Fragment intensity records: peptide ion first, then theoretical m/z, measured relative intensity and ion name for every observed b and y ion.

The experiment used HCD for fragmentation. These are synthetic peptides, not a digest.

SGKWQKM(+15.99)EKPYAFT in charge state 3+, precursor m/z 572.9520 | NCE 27
120.0655;0.72 (y1), 145.0608;0.02 (b2), 267.1339;0.33 (y2), 273.1557;0.09 (b3),
358.1979;0.02 (b6^2), 428.2160;0.01 (y7^2), 431.7156;0.02 (b7^2), 459.2350;0.11 (b4),
496.2369;0.05 (b8^2), 501.7337;0.01 (y8^2), 560.2844;0.06 (b9^2), 565.7812;0.04 (y9^2),
587.2936;0.11 (b5), 598.2871;0.02 (y5), 608.8108;0.01 (b10^2), 629.8105;0.01 (y10^2),
690.3425;0.15 (b11^2), 715.3886;0.08 (b6), 722.8501;0.08 (y11^2), 725.8610;1.00 (b12^2),
786.8976;0.01 (y12^2), 799.3952;0.94 (b13^2), 815.4083;0.01 (y13^2), 855.4247;0.04 (y7),
991.4666;0.04 (b8), 1002.4601;0.04 (y8), 1119.5615;0.02 (b9)

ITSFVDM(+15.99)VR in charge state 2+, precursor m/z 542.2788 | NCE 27
175.1190;0.03 (y1), 215.1390;0.41 (b2), 274.1874;0.02 (y2), 302.1711;0.01 (b3),
391.6969;0.05 (y6^2), 421.2228;0.05 (y3), 435.2129;0.08 (y7^2), 449.2395;0.02 (b4),
485.7368;0.07 (y8^2), 536.2497;0.25 (y4), 635.3181;0.35 (y5), 782.3865;0.24 (y6),
869.4186;1.00 (y7), 970.4662;0.27 (y8)

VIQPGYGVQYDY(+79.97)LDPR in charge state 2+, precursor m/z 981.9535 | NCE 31
175.1190;0.06 (y1), 213.1598;0.09 (b2), 272.1717;1.00 (y2), 341.2183;0.06 (b3),
743.3124;0.02 (y5), 763.3216;0.02 (y12^2), 811.8480;0.15 (y13^2), 858.3394;0.03 (y6),
1021.4026;0.07 (y7), 1149.4612;0.02 (y8), 1248.5297;0.02 (y9), 1305.5511;0.09 (y10),
1525.6359;0.02 (y12), 1622.6887;0.10 (y13)

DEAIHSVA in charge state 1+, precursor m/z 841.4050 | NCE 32
245.0768;0.34 (b2), 316.1139;0.99 (b3), 413.2143;1.00 (y4), 429.1980;0.17 (b4),
526.2984;0.07 (y5), 566.2569;0.74 (b5), 653.2889;0.70 (b6), 752.3574;0.18 (b7)

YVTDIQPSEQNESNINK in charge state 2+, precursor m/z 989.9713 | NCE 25
147.1128;0.02 (y1), 261.1557;0.11 (y2), 263.1390;0.16 (b2), 364.1867;0.06 (b3),
374.2398;0.03 (y3), 479.2137;0.30 (b4), 488.2827;0.04 (y4), 575.3148;0.07 (y5),
592.2977;0.28 (b5), 630.2968;0.06 (y11^2), 694.3260;0.05 (y12^2), 704.3574;0.03 (y6),
720.3563;0.30 (b6), 817.4091;0.01 (b7), 818.4003;0.05 (y7), 858.9054;0.05 (y15^2),
946.4589;0.04 (y8), 1075.5015;0.02 (y9), 1162.5334;0.04 (y10), 1259.5862;1.00 (y11),
1387.6448;0.18 (y12), 1500.7289;0.03 (y13), 1615.7559;0.02 (y14), 1716.8035;0.02 (y15),
1718.7867;0.01 (b15)

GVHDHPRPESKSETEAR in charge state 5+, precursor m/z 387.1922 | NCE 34
157.0972;0.05 (b2), 175.1190;0.39 (y1), 246.1561;1.00 (y2), 273.6246;0.05 (b5^2),
294.1561;0.06 (b3), 322.1510;0.06 (b6^2), 375.1987;0.48 (y3), 378.5193;0.03 (y10^3),
409.1830;0.08 (b4), 414.2109;0.04 (b11^3), 462.9039;0.03 (y12^3), 476.2463;0.57 (y4),
486.2358;0.03 (b13^3), 508.5902;0.05 (y13^3), 513.2492;0.04 (b9^2), 546.2419;0.03 (b5),
567.2753;0.19 (y10^2), 605.2889;0.14 (y5), 692.3210;0.28 (y6), 693.8522;0.24 (y12^2),
820.4159;0.03 (y7), 907.4479;0.04 (y8), 1133.5433;0.03 (y10)